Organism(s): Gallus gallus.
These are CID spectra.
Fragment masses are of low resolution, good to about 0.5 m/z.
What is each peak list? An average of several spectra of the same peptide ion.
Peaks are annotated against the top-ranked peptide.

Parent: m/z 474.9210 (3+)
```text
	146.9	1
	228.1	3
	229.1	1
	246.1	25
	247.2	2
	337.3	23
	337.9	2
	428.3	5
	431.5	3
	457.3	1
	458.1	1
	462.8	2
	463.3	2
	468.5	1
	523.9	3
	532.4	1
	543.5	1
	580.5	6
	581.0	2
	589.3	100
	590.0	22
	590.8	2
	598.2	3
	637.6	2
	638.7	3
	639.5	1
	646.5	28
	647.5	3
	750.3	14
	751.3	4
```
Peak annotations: y2 at 246.1, y6²⁺ at 337.3, y11²⁺ at 646.5, y11³⁺ at 431.5, b6 at 750.3, b10²⁺ at 589.3, b11²⁺ at 638.7, y2-H2O at 228.1, b6+i at 751.3
Sequences that fit:
- MPMKFDAKIDVK (0.99)
Modified residues: none
Molecular formula: C64H107N15O17S2
Explained intensity: 75%
Source protein: Vitellogenin-2 (VTG2, P02845)
Residues: 878-889
Taxon: Gallus gallus